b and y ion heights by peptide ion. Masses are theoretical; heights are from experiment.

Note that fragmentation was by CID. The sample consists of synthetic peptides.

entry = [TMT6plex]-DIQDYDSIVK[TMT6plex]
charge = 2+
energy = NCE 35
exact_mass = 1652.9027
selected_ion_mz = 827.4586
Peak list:
- Mz:345.197; rel_int:27; ion:b1
- Mz:376.276; rel_int:36; ion:y1
- Mz:458.281; rel_int:14; ion:b2
- Mz:475.344; rel_int:26; ion:y2
- Mz:586.340; rel_int:16; ion:b3
- Mz:588.428; rel_int:7; ion:y3
- Mz:675.460; rel_int:100; ion:y4
- Mz:701.367; rel_int:99; ion:b4
- Mz:790.487; rel_int:14; ion:y5
- Mz:864.430; rel_int:10; ion:b5
- Mz:953.551; rel_int:64; ion:y6
- Mz:979.457; rel_int:82; ion:b6
- Mz:1066.489; rel_int:10; ion:b7
- Mz:1068.578; rel_int:17; ion:y7
- Mz:1179.573; rel_int:20; ion:b8
- Mz:1196.636; rel_int:10; ion:y8
- Mz:1278.641; rel_int:18; ion:b9
- Mz:1309.720; rel_int:10; ion:y9
$$$$

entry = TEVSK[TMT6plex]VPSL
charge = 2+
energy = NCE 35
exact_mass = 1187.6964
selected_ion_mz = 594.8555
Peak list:
- Mz:219.134; rel_int:3; ion:y2
- Mz:231.098; rel_int:4; ion:b2
- Mz:316.187; rel_int:57; ion:y3
- Mz:330.166; rel_int:2; ion:b3
- Mz:386.760; rel_int:1; ion:y5(2+)
- Mz:387.732; rel_int:3; ion:b5(2+)
- Mz:415.255; rel_int:10; ion:y4
- Mz:417.198; rel_int:1; ion:b4
- Mz:430.276; rel_int:1; ion:y6(2+)
- Mz:437.266; rel_int:8; ion:b6(2+)
- Mz:479.810; rel_int:22; ion:y7(2+)
- Mz:485.792; rel_int:5; ion:b7(2+)
- Mz:529.308; rel_int:26; ion:b8(2+)
- Mz:544.332; rel_int:3; ion:y8(2+)
- Mz:772.513; rel_int:3; ion:y5
- Mz:774.456; rel_int:13; ion:b5
- Mz:859.545; rel_int:8; ion:y6
- Mz:873.524; rel_int:100; ion:b6
- Mz:958.613; rel_int:3; ion:y7
$$$$

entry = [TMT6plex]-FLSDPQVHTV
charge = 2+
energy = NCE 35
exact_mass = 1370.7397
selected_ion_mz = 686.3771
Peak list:
- Mz:356.193; rel_int:16; ion:y3
- Mz:377.239; rel_int:7; ion:b1
- Mz:455.261; rel_int:6; ion:y4
- Mz:490.323; rel_int:6; ion:b2
- Mz:577.355; rel_int:66; ion:b3
- Mz:583.320; rel_int:1; ion:y5
- Mz:627.838; rel_int:62; ion:b9(2+)
- Mz:680.373; rel_int:27; ion:y6
- Mz:692.382; rel_int:100; ion:b4
- Mz:789.434; rel_int:1; ion:b5
- Mz:882.432; rel_int:1; ion:y8
- Mz:917.493; rel_int:18; ion:b6
- Mz:995.516; rel_int:1; ion:y9
- Mz:1016.561; rel_int:44; ion:b7
- Mz:1153.620; rel_int:1; ion:b8
$$$$

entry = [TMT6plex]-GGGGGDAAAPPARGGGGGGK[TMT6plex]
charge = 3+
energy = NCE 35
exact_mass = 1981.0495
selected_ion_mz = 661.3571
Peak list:
- Mz:287.192; rel_int:1; ion:b1
- Mz:344.213; rel_int:1; ion:b2
- Mz:376.276; rel_int:2; ion:y1
- Mz:401.235; rel_int:2; ion:b3
- Mz:433.297; rel_int:3; ion:y2
- Mz:437.756; rel_int:2; ion:y8(2+)
- Mz:515.278; rel_int:2; ion:b5
- Mz:547.340; rel_int:3; ion:y4
- Mz:570.328; rel_int:20; ion:y11(2+)
- Mz:604.362; rel_int:3; ion:y5
- Mz:605.846; rel_int:6; ion:y12(2+)
- Mz:630.304; rel_int:53; ion:b6
- Mz:632.833; rel_int:8; ion:b13(2+)
- Mz:641.365; rel_int:6; ion:y13(2+)
- Mz:676.883; rel_int:100; ion:y14(2+)
- Mz:689.855; rel_int:2; ion:b15(2+)
- Mz:701.342; rel_int:5; ion:b7
- Mz:718.405; rel_int:11; ion:y7
- Mz:734.397; rel_int:1; ion:y15(2+)
- Mz:762.908; rel_int:2; ion:y16(2+)
- Mz:772.379; rel_int:8; ion:b8
- Mz:791.418; rel_int:2; ion:y17(2+)
- Mz:803.898; rel_int:2; ion:b19(2+)
- Mz:819.929; rel_int:3; ion:y18(2+)
- Mz:843.416; rel_int:23; ion:b9
- Mz:848.440; rel_int:4; ion:y19(2+)
- Mz:1139.648; rel_int:3; ion:y11
$$$$

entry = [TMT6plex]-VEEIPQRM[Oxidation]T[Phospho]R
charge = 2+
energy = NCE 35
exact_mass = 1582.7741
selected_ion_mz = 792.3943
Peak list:
- Mz:329.239; rel_int:13; ion:b1
- Mz:356.133; rel_int:3; ion:y2
- Mz:442.694; rel_int:3; ion:y6(2+)
- Mz:458.281; rel_int:48; ion:b2
- Mz:503.168; rel_int:5; ion:y3
- Mz:541.314; rel_int:4; ion:b7(2+)
- Mz:563.757; rel_int:5; ion:y8(2+)
- Mz:587.324; rel_int:90; ion:b3
- Mz:614.831; rel_int:8; ion:b8(2+)
- Mz:628.279; rel_int:8; ion:y9(2+)
- Mz:659.269; rel_int:7; ion:y4
- Mz:700.408; rel_int:100; ion:b4
- Mz:705.339; rel_int:9; ion:b9(2+)
- Mz:797.461; rel_int:2; ion:b5
- Mz:884.381; rel_int:63; ion:y6
- Mz:925.519; rel_int:7; ion:b6
- Mz:997.465; rel_int:34; ion:y7
- Mz:1081.620; rel_int:12; ion:b7
- Mz:1126.507; rel_int:16; ion:y8
- Mz:1228.656; rel_int:5; ion:b8
- Mz:1255.550; rel_int:12; ion:y9
- Mz:1409.670; rel_int:3; ion:b9
$$$$

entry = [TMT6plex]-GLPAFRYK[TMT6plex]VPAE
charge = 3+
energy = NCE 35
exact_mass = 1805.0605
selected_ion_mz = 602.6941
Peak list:
- Mz:219.098; rel_int:5; ion:y2
- Mz:287.192; rel_int:26; ion:b1
- Mz:316.150; rel_int:40; ion:y3
- Mz:386.742; rel_int:7; ion:y5(2+)
- Mz:400.276; rel_int:94; ion:b2
- Mz:415.219; rel_int:10; ion:y4
- Mz:436.271; rel_int:36; ion:b6(2+)
- Mz:468.274; rel_int:1; ion:y6(2+)
- Mz:497.328; rel_int:65; ion:b3
- Mz:517.803; rel_int:4; ion:b7(2+)
- Mz:546.324; rel_int:11; ion:y7(2+)
- Mz:568.366; rel_int:46; ion:b4
- Mz:619.858; rel_int:9; ion:y8(2+)
- Mz:655.377; rel_int:6; ion:y9(2+)
- Mz:696.432; rel_int:22; ion:b8(2+)
- Mz:703.903; rel_int:100; ion:y10(2+)
- Mz:715.434; rel_int:17; ion:b5
- Mz:745.966; rel_int:19; ion:b9(2+)
- Mz:760.445; rel_int:32; ion:y11(2+)
- Mz:772.477; rel_int:14; ion:y5
- Mz:794.492; rel_int:4; ion:b10(2+)
- Mz:830.011; rel_int:12; ion:b11(2+)
- Mz:871.535; rel_int:2; ion:b6
- Mz:935.540; rel_int:21; ion:y6
- Mz:1034.599; rel_int:4; ion:b7
- Mz:1091.641; rel_int:2; ion:y7
- Mz:1490.925; rel_int:1; ion:b9
$$$$

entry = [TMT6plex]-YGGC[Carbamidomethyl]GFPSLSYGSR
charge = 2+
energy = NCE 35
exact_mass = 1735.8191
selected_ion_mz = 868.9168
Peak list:
- Mz:319.172; rel_int:6; ion:y3
- Mz:385.196; rel_int:3; ion:y7(2+)
- Mz:393.234; rel_int:35; ion:b1
- Mz:433.722; rel_int:3; ion:y8(2+)
- Mz:450.255; rel_int:19; ion:b2
- Mz:482.236; rel_int:15; ion:y4
- Mz:507.256; rel_int:3; ion:y9(2+)
- Mz:507.276; rel_int:18; ion:b3
- Mz:535.767; rel_int:2; ion:y10(2+)
- Mz:569.268; rel_int:31; ion:y5
- Mz:615.782; rel_int:2; ion:y11(2+)
- Mz:644.293; rel_int:3; ion:y12(2+)
- Mz:667.307; rel_int:36; ion:b4
- Mz:672.804; rel_int:2; ion:y13(2+)
- Mz:682.352; rel_int:15; ion:y6
- Mz:724.329; rel_int:82; ion:b5
- Mz:769.384; rel_int:14; ion:y7
- Mz:871.397; rel_int:46; ion:b6
- Mz:968.450; rel_int:6; ion:b7
- Mz:1013.505; rel_int:20; ion:y9
- Mz:1055.482; rel_int:27; ion:b8
- Mz:1070.526; rel_int:43; ion:y10
- Mz:1168.566; rel_int:41; ion:b9
- Mz:1230.557; rel_int:18; ion:y11
- Mz:1255.598; rel_int:35; ion:b10
- Mz:1287.579; rel_int:28; ion:y12
- Mz:1344.600; rel_int:100; ion:y13
- Mz:1418.661; rel_int:14; ion:b11
- Mz:1475.683; rel_int:8; ion:b12
- Mz:1562.715; rel_int:31; ion:b13
$$$$

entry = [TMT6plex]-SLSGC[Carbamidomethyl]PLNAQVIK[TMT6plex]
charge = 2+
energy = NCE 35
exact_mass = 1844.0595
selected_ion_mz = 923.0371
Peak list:
- Mz:317.202; rel_int:11; ion:b1
- Mz:376.276; rel_int:47; ion:y1
- Mz:430.286; rel_int:14; ion:b2
- Mz:489.360; rel_int:42; ion:y2
- Mz:507.829; rel_int:2; ion:y7(2+)
- Mz:517.318; rel_int:20; ion:b3
- Mz:556.355; rel_int:5; ion:y8(2+)
- Mz:574.340; rel_int:13; ion:b4
- Mz:588.428; rel_int:25; ion:y3
- Mz:716.487; rel_int:27; ion:y4
- Mz:734.370; rel_int:79; ion:b5
- Mz:764.940; rel_int:4; ion:y12(2+)
- Mz:787.524; rel_int:25; ion:y5
- Mz:831.423; rel_int:3; ion:b6
- Mz:901.567; rel_int:29; ion:y6
- Mz:944.507; rel_int:20; ion:b7
- Mz:1014.651; rel_int:4; ion:y7
- Mz:1058.550; rel_int:28; ion:b8
- Mz:1111.704; rel_int:100; ion:y8
- Mz:1129.587; rel_int:24; ion:b9
- Mz:1257.646; rel_int:31; ion:b10
- Mz:1271.734; rel_int:11; ion:y9
- Mz:1328.756; rel_int:23; ion:y10
- Mz:1356.714; rel_int:39; ion:b11
- Mz:1415.788; rel_int:25; ion:y11
- Mz:1469.798; rel_int:47; ion:b12
- Mz:1528.872; rel_int:11; ion:y12
$$$$

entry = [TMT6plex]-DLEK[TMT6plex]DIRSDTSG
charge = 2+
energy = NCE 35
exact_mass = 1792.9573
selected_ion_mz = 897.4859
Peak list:
- Mz:345.197; rel_int:4; ion:b1
- Mz:458.281; rel_int:2; ion:b2
- Mz:587.324; rel_int:7; ion:b3
- Mz:604.328; rel_int:4; ion:y9(2+)
- Mz:622.279; rel_int:7; ion:y6
- Mz:664.901; rel_int:6; ion:b7(2+)
- Mz:708.417; rel_int:2; ion:b8(2+)
- Mz:725.391; rel_int:41; ion:y11(2+)
- Mz:735.363; rel_int:96; ion:y7
- Mz:765.930; rel_int:36; ion:b9(2+)
- Mz:816.454; rel_int:3; ion:b10(2+)
- Mz:850.390; rel_int:3; ion:y8
- Mz:859.970; rel_int:3; ion:b11(2+)
- Mz:944.582; rel_int:4; ion:b4
- Mz:1059.609; rel_int:100; ion:b5
- Mz:1172.693; rel_int:3; ion:b6
- Mz:1207.648; rel_int:4; ion:y9
- Mz:1336.691; rel_int:1; ion:y10
- Mz:1449.775; rel_int:4; ion:y11
$$$$

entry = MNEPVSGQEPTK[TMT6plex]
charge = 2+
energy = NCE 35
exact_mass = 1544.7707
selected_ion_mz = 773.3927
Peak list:
- Mz:246.091; rel_int:2; ion:b2
- Mz:375.133; rel_int:6; ion:b3
- Mz:376.276; rel_int:8; ion:y1
- Mz:472.186; rel_int:1; ion:b4
- Mz:477.323; rel_int:2; ion:y2
- Mz:488.269; rel_int:3; ion:y7(2+)
- Mz:571.254; rel_int:8; ion:b5
- Mz:574.376; rel_int:76; ion:y3
- Mz:586.330; rel_int:100; ion:y9(2+)
- Mz:650.851; rel_int:16; ion:y10(2+)
- Mz:658.286; rel_int:6; ion:b6
- Mz:703.419; rel_int:27; ion:y4
- Mz:707.872; rel_int:2; ion:y11(2+)
- Mz:715.308; rel_int:4; ion:b7
- Mz:831.477; rel_int:9; ion:y5
- Mz:843.367; rel_int:10; ion:b8
- Mz:888.499; rel_int:25; ion:y6
- Mz:972.409; rel_int:26; ion:b9
- Mz:975.531; rel_int:35; ion:y7
- Mz:1074.599; rel_int:3; ion:y8
- Mz:1170.510; rel_int:3; ion:b11
- Mz:1171.652; rel_int:19; ion:y9
$$$$